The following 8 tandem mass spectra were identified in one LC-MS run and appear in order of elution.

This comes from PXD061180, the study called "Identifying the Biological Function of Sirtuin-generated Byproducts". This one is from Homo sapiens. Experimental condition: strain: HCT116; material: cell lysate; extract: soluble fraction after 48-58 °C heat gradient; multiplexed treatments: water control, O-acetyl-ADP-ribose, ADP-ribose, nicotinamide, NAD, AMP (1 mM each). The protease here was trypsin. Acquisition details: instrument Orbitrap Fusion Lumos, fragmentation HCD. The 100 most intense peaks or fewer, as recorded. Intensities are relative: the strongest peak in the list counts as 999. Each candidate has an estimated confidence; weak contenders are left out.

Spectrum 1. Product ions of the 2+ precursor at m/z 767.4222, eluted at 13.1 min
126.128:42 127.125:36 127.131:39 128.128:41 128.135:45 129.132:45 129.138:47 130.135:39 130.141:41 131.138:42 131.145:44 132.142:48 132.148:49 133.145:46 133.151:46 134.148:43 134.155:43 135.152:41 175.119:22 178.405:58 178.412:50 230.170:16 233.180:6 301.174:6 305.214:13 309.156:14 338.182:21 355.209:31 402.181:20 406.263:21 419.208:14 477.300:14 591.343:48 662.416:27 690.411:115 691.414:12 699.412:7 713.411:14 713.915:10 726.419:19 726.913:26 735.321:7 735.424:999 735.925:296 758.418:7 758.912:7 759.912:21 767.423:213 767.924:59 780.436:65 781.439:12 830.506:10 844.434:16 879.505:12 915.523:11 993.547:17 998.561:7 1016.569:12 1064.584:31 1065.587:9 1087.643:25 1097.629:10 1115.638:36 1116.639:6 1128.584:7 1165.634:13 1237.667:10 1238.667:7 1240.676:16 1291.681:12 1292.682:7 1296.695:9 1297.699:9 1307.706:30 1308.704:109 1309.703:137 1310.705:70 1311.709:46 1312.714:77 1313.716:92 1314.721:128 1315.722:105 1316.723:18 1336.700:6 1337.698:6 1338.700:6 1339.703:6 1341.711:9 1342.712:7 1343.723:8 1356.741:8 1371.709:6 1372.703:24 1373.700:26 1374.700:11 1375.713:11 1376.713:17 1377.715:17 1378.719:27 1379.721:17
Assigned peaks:
  175.119 y1 +R
  419.208 y3 +PM(+15.99)
  844.434 y7
  1128.584 y10 +ANV
  406.263 b1 +(+304.21)-T
  477.300 b2 +A
  591.343 b3 +N
  690.411 b4 +V
  915.523 b6 +PQ
  1016.569 b7 +T
  1115.638 b8 +V
  355.209 y3-CH4SO
  402.181 y3-NH3
  780.436 y7-CH4SO
  879.505 y8-CH4SO
  993.547 y9-CH4SO
  1064.584 y10-CH4SO
  998.561 b7-H2O
  1097.629 b8-H2O
  1341.711 b10-H2O
  662.416 a4
  1087.643 a8
  735.424 prec-CH4SO++
  758.418 prec-H2O++
  758.912 prec-NH3++
  767.423 prec++
  305.214 whole tag
  126.128 tag reporter
  127.125 tag reporter
  127.131 tag reporter
  128.128 tag reporter
  128.135 tag reporter
  129.132 tag reporter
  129.138 tag reporter
  130.135 tag reporter
  130.141 tag reporter
  131.138 tag reporter
  131.145 tag reporter
  132.142 tag reporter
  132.148 tag reporter
  133.145 tag reporter
  133.151 tag reporter
  134.148 tag reporter
  134.155 tag reporter
  135.152 tag reporter
  691.414 b4 iso1
  735.925 prec-CH4SO++ iso1
  767.924 prec++ iso1
  781.439 y7-CH4SO iso1
  1065.587 y10-CH4SO iso1
  1116.639 b8 iso1
  1342.712 b10-H2O iso1
  1343.723 b10-H2O iso2
Assignment: (+304.21)-TANVPQTVPM(+15.99)R (probable)
PTMs: a TMTpro tag on the N-terminus and oxidation on M10; Matched intensity: 69%; Protein match: Transcriptional coactivator YAP1 (YAP1, P46937)

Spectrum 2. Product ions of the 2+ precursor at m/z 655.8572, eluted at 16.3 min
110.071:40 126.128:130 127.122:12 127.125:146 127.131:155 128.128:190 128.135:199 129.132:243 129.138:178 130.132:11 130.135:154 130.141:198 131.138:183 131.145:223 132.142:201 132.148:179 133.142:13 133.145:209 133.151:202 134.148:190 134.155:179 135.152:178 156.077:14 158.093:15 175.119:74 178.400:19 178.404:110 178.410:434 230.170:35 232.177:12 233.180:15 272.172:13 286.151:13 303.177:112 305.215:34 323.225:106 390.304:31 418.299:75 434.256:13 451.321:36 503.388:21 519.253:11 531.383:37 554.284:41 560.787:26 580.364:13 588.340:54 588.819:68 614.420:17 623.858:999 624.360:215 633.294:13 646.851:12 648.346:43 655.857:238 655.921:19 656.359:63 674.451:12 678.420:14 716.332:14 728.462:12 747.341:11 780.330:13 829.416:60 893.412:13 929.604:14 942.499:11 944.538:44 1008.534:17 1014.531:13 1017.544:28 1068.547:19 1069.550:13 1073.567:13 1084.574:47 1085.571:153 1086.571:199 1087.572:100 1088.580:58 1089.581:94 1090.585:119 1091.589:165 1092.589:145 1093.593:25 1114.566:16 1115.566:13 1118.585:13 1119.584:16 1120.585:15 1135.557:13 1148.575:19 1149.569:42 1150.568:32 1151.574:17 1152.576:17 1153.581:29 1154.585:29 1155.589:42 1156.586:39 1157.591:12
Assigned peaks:
  175.119 y1 +R
  303.177 y2 +Q
  519.253 y4 +SE
  633.294 y5 +N
  780.330 y6 +M(+15.99)
  893.412 y7 +L
  418.299 b1 +(+304.21)-L
  531.383 b2 +L
  678.420 b3 +M(+15.99)
  1008.534 b6 +NSE
  158.093 y1-NH3
  286.151 y2-NH3
  716.332 y6-CH4SO
  829.416 y7-CH4SO
  614.420 b3-CH4SO
  728.462 b4-CH4SO
  944.538 b6-CH4SO
  1118.585 b7-H2O
  390.304 a1
  503.388 a2
  623.858 prec-CH4SO++
  646.851 prec-H2O++
  655.857 prec++
  305.215 whole tag
  126.128 tag reporter
  127.122 tag reporter
  127.125 tag reporter
  127.131 tag reporter
  128.128 tag reporter
  128.135 tag reporter
  129.132 tag reporter
  129.138 tag reporter
  130.132 tag reporter
  130.135 tag reporter
  130.141 tag reporter
  131.138 tag reporter
  131.145 tag reporter
  132.142 tag reporter
  132.148 tag reporter
  133.142 tag reporter
  133.145 tag reporter
  133.151 tag reporter
  134.148 tag reporter
  134.155 tag reporter
  135.152 tag reporter
  624.360 prec-CH4SO++ iso1
  656.359 prec++ iso1
  1119.584 b7-H2O iso1
  1120.585 b7-H2O iso2
Assignment: (+304.21)-LLM(+15.99)NSEQR (probable)
PTMs: a TMTpro tag on the N-terminus and oxidation on M3; Matched intensity: 68%; Protein match: Guided entry of tail-anchored proteins factor CAMLG (CAMLG, P49069)

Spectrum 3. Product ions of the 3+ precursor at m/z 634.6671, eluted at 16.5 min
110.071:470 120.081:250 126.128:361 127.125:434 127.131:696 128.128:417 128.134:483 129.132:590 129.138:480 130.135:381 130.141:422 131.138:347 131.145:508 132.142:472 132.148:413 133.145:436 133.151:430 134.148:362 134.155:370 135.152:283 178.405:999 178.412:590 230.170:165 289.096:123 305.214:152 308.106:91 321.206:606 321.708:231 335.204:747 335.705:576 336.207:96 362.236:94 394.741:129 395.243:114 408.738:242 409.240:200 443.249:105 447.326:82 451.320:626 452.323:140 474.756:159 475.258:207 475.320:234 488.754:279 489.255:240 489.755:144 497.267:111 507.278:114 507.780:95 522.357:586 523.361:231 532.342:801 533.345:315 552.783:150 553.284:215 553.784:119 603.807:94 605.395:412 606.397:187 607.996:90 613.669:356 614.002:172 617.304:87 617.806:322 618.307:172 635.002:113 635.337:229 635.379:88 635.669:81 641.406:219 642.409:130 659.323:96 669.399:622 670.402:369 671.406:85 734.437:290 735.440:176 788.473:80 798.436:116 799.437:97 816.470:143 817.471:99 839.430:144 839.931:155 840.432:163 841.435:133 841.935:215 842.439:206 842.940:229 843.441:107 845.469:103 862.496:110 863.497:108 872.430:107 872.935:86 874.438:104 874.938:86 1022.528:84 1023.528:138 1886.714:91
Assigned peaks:
  451.320 y1 +K(+304.21)
  522.357 y2 +A
  798.436 y4 +EM(+15.99)
  362.236 b1 +(+304.21)-G
  475.320 b2 +I
  532.342 b3 +G
  669.399 b4 +H
  335.204 b4++
  816.470 b5 +F
  408.738 b5++
  488.754 b6++ +C(+57.02)
  552.783 b7++ +Q
  617.304 b8++ +E
  605.395 y3-CH4SO
  734.437 y4-CH4SO
  862.496 y5-CH4SO
  1022.528 y6-CH4SO
  447.326 a2
  641.406 a4
  788.473 a5
  110.071 immonium H
  120.081 immonium F
  305.214 whole tag
  126.128 tag reporter
  127.125 tag reporter
  127.131 tag reporter
  128.128 tag reporter
  128.134 tag reporter
  129.132 tag reporter
  129.138 tag reporter
  130.135 tag reporter
  130.141 tag reporter
  131.138 tag reporter
  131.145 tag reporter
  132.142 tag reporter
  132.148 tag reporter
  133.145 tag reporter
  133.151 tag reporter
  134.148 tag reporter
  134.155 tag reporter
  135.152 tag reporter
  335.705 b4++ iso1
  336.207 b4++ iso2
  409.240 b5++ iso1
  452.323 y1 iso1
  489.255 b6++ iso1
  489.755 b6++ iso2
  523.361 y2 iso1
  533.345 b3 iso1
  606.397 y3-CH4SO iso1
  642.409 a4 iso1
  670.402 b4 iso1
  671.406 b4 iso2
  735.440 y4-CH4SO iso1
  799.437 y4 iso1
  817.471 b5 iso1
  863.497 y5-CH4SO iso1
Assignment: (+304.21)-GIGHFC(+57.02)QEM(+15.99)AK(+304.21) (secure)
PTMs: a TMTpro tag on the N-terminus, carbamidomethylation on C6, oxidation on M9 and a TMTpro tag on K11; Matched intensity: 69%; Protein match: Serine dehydratase-like (SDSL, Q96GA7)

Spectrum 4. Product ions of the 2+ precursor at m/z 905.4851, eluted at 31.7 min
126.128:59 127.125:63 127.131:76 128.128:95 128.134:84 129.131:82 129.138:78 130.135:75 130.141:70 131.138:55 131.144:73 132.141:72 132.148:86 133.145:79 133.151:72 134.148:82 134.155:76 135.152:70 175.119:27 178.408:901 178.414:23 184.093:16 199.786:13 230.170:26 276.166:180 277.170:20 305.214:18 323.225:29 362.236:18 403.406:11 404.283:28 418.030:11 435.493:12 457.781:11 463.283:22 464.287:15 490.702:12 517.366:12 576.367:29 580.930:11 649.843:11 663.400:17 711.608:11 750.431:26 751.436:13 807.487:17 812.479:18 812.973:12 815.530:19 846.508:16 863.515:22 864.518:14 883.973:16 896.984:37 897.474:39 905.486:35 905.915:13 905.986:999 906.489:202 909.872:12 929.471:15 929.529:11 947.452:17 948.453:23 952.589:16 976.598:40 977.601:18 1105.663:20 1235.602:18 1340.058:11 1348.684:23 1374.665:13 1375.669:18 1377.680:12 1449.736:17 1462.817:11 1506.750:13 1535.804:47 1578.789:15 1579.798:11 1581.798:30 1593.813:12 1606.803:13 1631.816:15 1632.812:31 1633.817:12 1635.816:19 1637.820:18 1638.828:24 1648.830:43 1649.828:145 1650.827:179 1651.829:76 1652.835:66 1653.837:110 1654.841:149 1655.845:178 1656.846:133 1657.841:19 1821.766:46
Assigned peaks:
  175.119 y1 +R
  276.166 y2 +T
  947.452 y8
  362.236 b1 +(+304.21)-G
  463.283 b2 +T
  576.367 b3 +L
  663.400 b4 +S
  750.431 b5 +S
  863.515 b6 +I
  976.598 b7 +I
  905.486 prec++
  305.214 whole tag
  126.128 tag reporter
  127.125 tag reporter
  127.131 tag reporter
  128.128 tag reporter
  128.134 tag reporter
  129.131 tag reporter
  129.138 tag reporter
  130.135 tag reporter
  130.141 tag reporter
  131.138 tag reporter
  131.144 tag reporter
  132.141 tag reporter
  132.148 tag reporter
  133.145 tag reporter
  133.151 tag reporter
  134.148 tag reporter
  134.155 tag reporter
  135.152 tag reporter
  277.170 y2 iso1
  464.287 b2 iso1
  751.436 b5 iso1
  864.518 b6 iso1
  977.601 b7 iso1
Assignment: (+304.21)-GTLSSIIQNNSDTR (probable)
PTMs: a TMTpro tag on the N-terminus; Matched intensity: 31%; Protein match: Centrosomal protein of 192 kDa (CEP192, Q8TEP8)

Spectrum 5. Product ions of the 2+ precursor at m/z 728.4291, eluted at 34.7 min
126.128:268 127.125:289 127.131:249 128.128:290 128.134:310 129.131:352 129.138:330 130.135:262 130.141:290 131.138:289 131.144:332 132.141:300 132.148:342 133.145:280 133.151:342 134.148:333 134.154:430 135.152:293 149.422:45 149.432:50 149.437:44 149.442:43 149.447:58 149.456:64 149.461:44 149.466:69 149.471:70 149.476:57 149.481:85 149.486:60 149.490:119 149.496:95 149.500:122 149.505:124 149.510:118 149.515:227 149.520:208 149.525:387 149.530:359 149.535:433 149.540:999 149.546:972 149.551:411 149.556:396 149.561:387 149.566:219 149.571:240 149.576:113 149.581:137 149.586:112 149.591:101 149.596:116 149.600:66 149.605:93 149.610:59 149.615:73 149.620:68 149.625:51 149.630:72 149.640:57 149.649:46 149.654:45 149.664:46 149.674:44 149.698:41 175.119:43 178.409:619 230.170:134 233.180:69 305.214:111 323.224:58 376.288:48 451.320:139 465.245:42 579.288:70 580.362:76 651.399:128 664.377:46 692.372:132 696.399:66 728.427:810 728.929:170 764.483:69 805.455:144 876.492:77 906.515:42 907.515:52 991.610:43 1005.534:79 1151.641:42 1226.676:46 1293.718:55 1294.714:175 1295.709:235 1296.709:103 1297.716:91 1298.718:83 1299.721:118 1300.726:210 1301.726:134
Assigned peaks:
  451.320 y1 +K(+304.21)
  580.362 y2 +E
  651.399 y3 +A
  764.483 y4 +L
  991.610 y6 +NL
  465.245 b1 +(+304.21)-C(+57.02)
  579.288 b2 +N
  692.372 b3 +L
  805.455 b4 +L
  876.492 b5 +A
  1005.534 b6 +E
  664.377 a3
  728.427 prec++
  305.214 whole tag
  126.128 tag reporter
  127.125 tag reporter
  127.131 tag reporter
  128.128 tag reporter
  128.134 tag reporter
  129.131 tag reporter
  129.138 tag reporter
  130.135 tag reporter
  130.141 tag reporter
  131.138 tag reporter
  131.144 tag reporter
  132.141 tag reporter
  132.148 tag reporter
  133.145 tag reporter
  133.151 tag reporter
  134.148 tag reporter
  134.154 tag reporter
  135.152 tag reporter
  728.929 prec++ iso1
Assignment: (+304.21)-C(+57.02)NLLAEK(+304.21) (probable)
PTMs: a TMTpro tag on the N-terminus, carbamidomethylation on C1 and a TMTpro tag on K7; Matched intensity: 43%

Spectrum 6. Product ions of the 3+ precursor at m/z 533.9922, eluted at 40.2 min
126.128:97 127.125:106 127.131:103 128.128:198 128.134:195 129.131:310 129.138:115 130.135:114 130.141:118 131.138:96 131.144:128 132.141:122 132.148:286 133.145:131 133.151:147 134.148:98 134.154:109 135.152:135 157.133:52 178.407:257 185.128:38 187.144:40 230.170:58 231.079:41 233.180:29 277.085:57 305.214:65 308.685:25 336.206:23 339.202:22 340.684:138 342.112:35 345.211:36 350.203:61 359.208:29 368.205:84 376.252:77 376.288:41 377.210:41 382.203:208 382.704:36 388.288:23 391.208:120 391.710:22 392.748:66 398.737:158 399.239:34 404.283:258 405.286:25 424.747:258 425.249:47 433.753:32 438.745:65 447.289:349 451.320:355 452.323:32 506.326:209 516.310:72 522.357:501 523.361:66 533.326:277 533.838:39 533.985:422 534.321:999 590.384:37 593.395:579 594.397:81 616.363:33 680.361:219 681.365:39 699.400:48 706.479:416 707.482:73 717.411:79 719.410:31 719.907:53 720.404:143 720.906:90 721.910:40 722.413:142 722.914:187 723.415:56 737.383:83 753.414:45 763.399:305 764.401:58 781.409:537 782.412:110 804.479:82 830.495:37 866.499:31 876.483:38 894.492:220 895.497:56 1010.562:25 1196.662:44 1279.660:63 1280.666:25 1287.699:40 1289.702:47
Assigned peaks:
  451.320 y1 +K(+304.21)
  522.357 y2 +A
  593.395 y3 +A
  706.479 y4 +I
  404.283 b1 +(+304.21)-V
  680.361 b3 +EM(+15.99)
  781.409 b4 +T
  894.492 b5 +I
  616.363 b3-CH4SO
  717.411 b4-CH4SO
  763.399 b4-H2O
  830.495 b5-CH4SO
  876.483 b5-H2O
  376.288 a1
  753.414 a4
  866.499 a5
  157.133 internal IA-CO
  185.128 internal IA
  277.085 internal EM(+15.99)
  305.214 whole tag
  126.128 tag reporter
  127.125 tag reporter
  127.131 tag reporter
  128.128 tag reporter
  128.134 tag reporter
  129.131 tag reporter
  129.138 tag reporter
  130.135 tag reporter
  130.141 tag reporter
  131.138 tag reporter
  131.144 tag reporter
  132.141 tag reporter
  132.148 tag reporter
  133.145 tag reporter
  133.151 tag reporter
  134.148 tag reporter
  134.154 tag reporter
  135.152 tag reporter
  405.286 b1 iso1
  452.323 y1 iso1
  523.361 y2 iso1
  594.397 y3 iso1
  681.365 b3 iso1
  707.482 y4 iso1
  764.401 b4-H2O iso1
  782.412 b4 iso1
  895.497 b5 iso1
Assignment: (+304.21)-VEM(+15.99)TIIAAK(+304.21) (secure)
PTMs: a TMTpro tag on the N-terminus, oxidation on M3 and a TMTpro tag on K9; Matched intensity: 55%; Protein match: DNA-directed RNA polymerase III subunit RPC6 (POLR3F, Q9H1D9)

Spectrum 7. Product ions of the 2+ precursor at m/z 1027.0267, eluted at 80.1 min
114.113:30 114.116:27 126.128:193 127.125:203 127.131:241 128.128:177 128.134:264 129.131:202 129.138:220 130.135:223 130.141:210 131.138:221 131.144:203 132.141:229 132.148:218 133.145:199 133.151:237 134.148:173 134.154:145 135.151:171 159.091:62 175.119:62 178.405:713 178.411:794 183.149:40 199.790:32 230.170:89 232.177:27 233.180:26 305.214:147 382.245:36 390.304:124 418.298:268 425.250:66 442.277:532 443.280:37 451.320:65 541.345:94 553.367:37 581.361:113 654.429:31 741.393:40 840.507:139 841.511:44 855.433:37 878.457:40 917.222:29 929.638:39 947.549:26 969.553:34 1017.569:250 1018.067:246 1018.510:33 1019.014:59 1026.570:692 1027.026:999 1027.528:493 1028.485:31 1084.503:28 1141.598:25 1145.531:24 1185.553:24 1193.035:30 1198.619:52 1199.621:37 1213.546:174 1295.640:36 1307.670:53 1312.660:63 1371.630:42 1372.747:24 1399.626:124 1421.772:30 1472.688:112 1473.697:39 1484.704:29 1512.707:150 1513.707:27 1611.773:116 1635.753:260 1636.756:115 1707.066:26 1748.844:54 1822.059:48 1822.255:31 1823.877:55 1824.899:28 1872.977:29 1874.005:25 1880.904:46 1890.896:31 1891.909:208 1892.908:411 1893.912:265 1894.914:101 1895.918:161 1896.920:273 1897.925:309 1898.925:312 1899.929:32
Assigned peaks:
  175.119 y1 +R
  442.277 y4 +PIG
  541.345 y5 +V
  654.429 y6 +L
  840.507 y7 +W
  969.553 y8 +E
  1141.598 y10 +DG
  1198.619 y11 +G
  1312.660 y12 +N
  1472.688 y13 +C(+57.02)
  1635.753 y14 +Y
  418.298 b1 +(+304.21)-L
  581.361 b2 +Y
  741.393 b3 +C(+57.02)
  855.433 b4 +N
  1084.503 b7 +GDG
  1213.546 b8 +E
  1399.626 b9 +W
  1512.707 b10 +L
  1611.773 b11 +V
  425.250 y4-NH3
  1295.640 y12-NH3
  390.304 a1
  553.367 a2
  1185.553 a8
  1371.630 a9
  1484.704 a10
  1018.510 prec-NH3++
  1027.026 prec++
  159.091 immonium W
  305.214 whole tag
  126.128 tag reporter
  127.125 tag reporter
  127.131 tag reporter
  128.128 tag reporter
  128.134 tag reporter
  129.131 tag reporter
  129.138 tag reporter
  130.135 tag reporter
  130.141 tag reporter
  131.138 tag reporter
  131.144 tag reporter
  132.141 tag reporter
  132.148 tag reporter
  133.145 tag reporter
  133.151 tag reporter
  134.148 tag reporter
  134.154 tag reporter
  135.151 tag reporter
  443.280 y4 iso1
  841.511 y7 iso1
  1019.014 prec-NH3++ iso1
  1027.528 prec++ iso1
  1199.621 y11 iso1
  1473.697 y13 iso1
  1513.707 b10 iso1
  1636.756 y14 iso1
Assignment: (+304.21)-LYC(+57.02)NGDGEWLVPIGR (secure)
PTMs: a TMTpro tag on the N-terminus and carbamidomethylation on C3; Matched intensity: 60%; Protein match: Ephrin type-B receptor 2 (EPHB2, P29323)

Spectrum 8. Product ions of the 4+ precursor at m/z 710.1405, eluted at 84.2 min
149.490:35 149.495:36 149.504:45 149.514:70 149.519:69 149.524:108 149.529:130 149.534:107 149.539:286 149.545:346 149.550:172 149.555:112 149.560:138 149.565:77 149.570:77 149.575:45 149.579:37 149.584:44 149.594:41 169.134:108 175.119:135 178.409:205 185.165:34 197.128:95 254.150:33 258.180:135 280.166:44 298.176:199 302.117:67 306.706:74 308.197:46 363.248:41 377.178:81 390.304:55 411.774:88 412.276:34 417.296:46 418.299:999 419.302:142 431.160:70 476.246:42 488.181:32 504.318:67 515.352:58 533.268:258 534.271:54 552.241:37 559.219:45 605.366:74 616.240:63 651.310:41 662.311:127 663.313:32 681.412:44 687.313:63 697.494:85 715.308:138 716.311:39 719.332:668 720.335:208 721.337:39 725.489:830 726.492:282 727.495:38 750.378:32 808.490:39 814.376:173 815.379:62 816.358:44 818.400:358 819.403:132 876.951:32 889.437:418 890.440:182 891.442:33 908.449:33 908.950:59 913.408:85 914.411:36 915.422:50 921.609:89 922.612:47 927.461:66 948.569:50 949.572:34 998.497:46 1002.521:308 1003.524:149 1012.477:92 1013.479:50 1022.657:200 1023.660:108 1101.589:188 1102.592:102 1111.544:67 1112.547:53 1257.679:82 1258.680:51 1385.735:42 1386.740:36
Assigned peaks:
  175.119 y1 +R
  377.178 y3 +SD
  476.246 y4 +V
  533.268 y5 +G
  662.311 y6 +E
  719.332 y7 +G
  818.400 y8 +V
  889.437 y9 +A
  1002.521 y10 +I
  1101.589 y11 +V
  1257.679 y13 +GV
  1385.735 y15 +GA
  908.449 y19++
  418.299 b1 +(+304.21)-L
  515.352 b2 +P
  725.489 b4 +PL
  921.609 b6 +PV
  1022.657 b7 +T
  390.304 a1
  697.494 a4
  169.134 internal PV-CO
  197.128 internal PV
  280.166 internal PVT-H2O
  298.176 internal PVT
  302.117 internal PGM(+15.99)
  308.197 internal PPL
  431.160 internal PGM(+15.99)E
  488.181 internal PGM(+15.99)EG
  504.318 internal PPLPV
  559.219 internal PGM(+15.99)EGA
  605.366 internal PPLPVT
  419.302 b1 iso1
  534.271 y5 iso1
  663.313 y6 iso1
  720.335 y7 iso1
  721.337 y7 iso2
  726.492 b4 iso1
  727.495 b4 iso2
  819.403 y8 iso1
  890.440 y9 iso1
  891.442 y9 iso2
  908.950 y19++ iso1
  922.612 b6 iso1
  1003.524 y10 iso1
  1023.660 b7 iso1
  1102.592 y11 iso1
  1258.680 y13 iso1
  1386.740 y15 iso1
Assignment: (+304.21)-LPPLPVTPGM(+15.99)EGAGVVIAVGEGVSDR (secure)
PTMs: a TMTpro tag on the N-terminus and oxidation on M10; Matched intensity: 65%; Protein match: Synaptic vesicle membrane protein VAT-1 homolog (VAT1, Q99536)